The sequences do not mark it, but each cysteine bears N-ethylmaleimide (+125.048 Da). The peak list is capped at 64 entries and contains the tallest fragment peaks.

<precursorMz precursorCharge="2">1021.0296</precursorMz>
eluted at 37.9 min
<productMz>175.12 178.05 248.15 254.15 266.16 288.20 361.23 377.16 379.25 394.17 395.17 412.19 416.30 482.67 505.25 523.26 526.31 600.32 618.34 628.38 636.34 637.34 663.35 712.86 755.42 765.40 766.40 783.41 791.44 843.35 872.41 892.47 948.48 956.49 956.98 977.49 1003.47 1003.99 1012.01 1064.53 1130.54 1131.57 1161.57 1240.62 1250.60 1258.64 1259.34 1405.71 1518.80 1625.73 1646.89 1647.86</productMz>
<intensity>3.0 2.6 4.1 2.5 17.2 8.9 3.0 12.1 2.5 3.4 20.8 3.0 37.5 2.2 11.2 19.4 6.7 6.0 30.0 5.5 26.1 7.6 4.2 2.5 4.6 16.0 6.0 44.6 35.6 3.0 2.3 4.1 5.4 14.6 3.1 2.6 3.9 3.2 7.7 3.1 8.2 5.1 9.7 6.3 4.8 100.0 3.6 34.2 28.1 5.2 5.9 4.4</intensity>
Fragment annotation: 416.30 = y3, 628.38 = y5, 791.44 = y6, 977.49 = y8, 1064.53 = y9, 1161.57 = y10, 1258.64 = y11, 1405.71 = y12, 1518.80 = y13, 1646.89 = y14, 892.47 = y15++, 395.17 = b3, 523.26 = b4, 636.34 = b5, 783.41 = b6, 1250.60 = b11, 1625.73 = b14, 1240.62 = y11-H2O, 377.16 = b3-H2O, 505.25 = b4-H2O, 618.34 = b5-H2O, 765.40 = b6-H2O, 766.40 = b6-NH3, 755.42 = a6, 1012.01 = precursor-H2O++, 266.16 = internal HK, 379.25 = internal HKL, 526.31 = internal HKLF
Rank 1: EQHKLFPPSADYPDLRK
Conf.: 99%
PTMs: none
Intensity explained: 82%
Cleavages seen: 11 of 16
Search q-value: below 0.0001
Residues whose order the peaks leave open: E1-Q2, A10-D11, P13-D14, L15-K17

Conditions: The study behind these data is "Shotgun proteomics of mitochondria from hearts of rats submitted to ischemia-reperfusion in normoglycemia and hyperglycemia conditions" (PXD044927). This one is from Rattus norvegicus. Sample conditions: material: cardiac mitochondria; treatment: ex vivo ischemia-reperfusion; medium: hyperglycemic Krebs-Henseleit buffer. The sample was digested using trypsin. Tandem mass spectra were obtained on Q Exactive HF.